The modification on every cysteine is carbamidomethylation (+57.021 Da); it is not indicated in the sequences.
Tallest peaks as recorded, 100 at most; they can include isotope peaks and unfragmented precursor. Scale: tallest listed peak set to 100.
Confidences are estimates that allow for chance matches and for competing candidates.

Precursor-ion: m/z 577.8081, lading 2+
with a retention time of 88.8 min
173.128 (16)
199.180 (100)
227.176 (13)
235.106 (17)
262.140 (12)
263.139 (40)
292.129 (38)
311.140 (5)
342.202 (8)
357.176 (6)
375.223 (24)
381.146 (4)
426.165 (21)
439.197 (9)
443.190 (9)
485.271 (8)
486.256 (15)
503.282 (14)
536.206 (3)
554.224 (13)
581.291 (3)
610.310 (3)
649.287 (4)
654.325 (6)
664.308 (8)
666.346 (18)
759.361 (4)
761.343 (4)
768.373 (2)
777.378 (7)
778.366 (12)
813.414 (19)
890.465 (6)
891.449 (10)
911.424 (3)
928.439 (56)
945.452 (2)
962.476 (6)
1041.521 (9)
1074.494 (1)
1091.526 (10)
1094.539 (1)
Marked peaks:
- 262.14: y2 +DK
- 375.22: y3 +L
- 503.28: y4 +Q
- 666.35: y5 +Y
- 813.41: y6 +F
- 928.44: y7 +D
- 1041.52: y8 +I
- 227.18: b2 +LI
- 342.20: b3 +D
- 485.27: y4-H2O
- 486.26: y4-NH3
- 199.18: a2
- 292.13: internal YQ
- 311.14: internal FY
- 357.18: internal QLD
- 426.17: internal DFY
- 439.20: internal FYQ
- 554.22: internal DFYQ
Peptide: LIDFYQLDK - 99%
Mods: none | Chemical formula: C55H83N11O16 | Theoretical neutral mass: 1153.6019 Da | Mass error: -0.2 ppm | Share of listed intensity explained: 68% | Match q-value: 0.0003 | Source protein: Complement C3 (LOC106569365, A0A1S3LZ12) | Residues: 1415-1423 | Organism: Salmo salar | Precursor neutral mass: 1153.602 Da

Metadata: The sample derives from Salmo salar. Enzyme used for proteolysis: trypsin. Analysis was carried out on Q Exactive.